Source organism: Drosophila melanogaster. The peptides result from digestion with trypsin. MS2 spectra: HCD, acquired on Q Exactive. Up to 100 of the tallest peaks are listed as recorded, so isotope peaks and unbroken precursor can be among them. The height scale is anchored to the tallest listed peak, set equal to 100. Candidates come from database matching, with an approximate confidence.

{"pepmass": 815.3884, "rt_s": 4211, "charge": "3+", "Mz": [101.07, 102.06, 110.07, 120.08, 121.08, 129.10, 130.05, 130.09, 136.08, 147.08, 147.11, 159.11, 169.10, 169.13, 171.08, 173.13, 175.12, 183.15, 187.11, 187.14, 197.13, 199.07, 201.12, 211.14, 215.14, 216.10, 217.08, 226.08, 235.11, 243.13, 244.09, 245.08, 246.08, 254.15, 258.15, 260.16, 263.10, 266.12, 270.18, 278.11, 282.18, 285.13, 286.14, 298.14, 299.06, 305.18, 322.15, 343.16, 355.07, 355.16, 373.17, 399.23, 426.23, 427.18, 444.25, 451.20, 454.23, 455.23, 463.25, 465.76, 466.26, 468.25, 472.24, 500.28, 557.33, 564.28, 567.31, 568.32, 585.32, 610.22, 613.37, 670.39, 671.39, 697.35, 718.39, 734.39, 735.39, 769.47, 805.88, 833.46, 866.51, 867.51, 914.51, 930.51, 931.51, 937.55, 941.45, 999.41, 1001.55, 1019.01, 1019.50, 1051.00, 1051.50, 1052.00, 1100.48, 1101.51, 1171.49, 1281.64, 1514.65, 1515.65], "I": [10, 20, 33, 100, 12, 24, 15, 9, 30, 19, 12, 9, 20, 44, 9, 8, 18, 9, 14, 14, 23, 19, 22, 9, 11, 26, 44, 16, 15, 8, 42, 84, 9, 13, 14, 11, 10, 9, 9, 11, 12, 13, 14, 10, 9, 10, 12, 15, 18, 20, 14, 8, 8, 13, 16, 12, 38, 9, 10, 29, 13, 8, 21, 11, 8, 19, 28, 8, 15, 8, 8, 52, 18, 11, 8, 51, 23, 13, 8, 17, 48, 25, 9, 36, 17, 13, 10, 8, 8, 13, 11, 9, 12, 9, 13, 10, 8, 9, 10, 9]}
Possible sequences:
  NEVTLEFHQNDDAPVGLLEM(ox)R as its M+1 isotope (confidence 0.65)
  N(deam)EVTLEFHQNDDAPVGLLEM(ox)R (confidence 0.25)
Protein's organism: Drosophila melanogaster; Observed mass: 2443.143 Da (M+1 peak)
Peak identities for the first candidate:
* 175.12 = y_1
* 322.15 = y_2
* 451.20 = y_3
* 564.28 = y_4
* 734.39 = y_6
* 833.46 = y_7
* 930.51 = y_8
* 465.76 = y_8++
* 1001.55 = y_9
* 805.88 = y_14++
* 1051.00 = y_18++
* 244.09 = b_2
* 343.16 = b_3
* 258.15 = y_2-CH4SO
* 500.28 = y_4-CH4SO
* 613.37 = y_5-CH4SO
* 670.39 = y_6-CH4SO
* 866.51 = y_8-CH4SO
* 937.55 = y_9-CH4SO
* 1281.64 = y_12-CH4SO
* 1019.01 = y_18-CH4SO++
* 226.08 = b_2-H2O
* 427.18 = b_4-NH3
* 216.10 = a_2
* 254.15 = internal PVG
* 270.18 = internal VGL
* 101.07 = imm. Q
* 102.06 = imm. E
* 110.07 = imm. H
* 120.08 = imm. F
* 121.08 = imm. F M+1
* 466.26 = y_8++ M+1
* 671.39 = y_6-CH4SO M+1
* 735.39 = y_6 M+1
* 867.51 = y_8-CH4SO M+1
* 931.51 = y_8 M+1
* 1019.50 = y_18-CH4SO++ M+1
* 1051.50 = y_18++ M+1
* 1052.00 = y_18++ M+2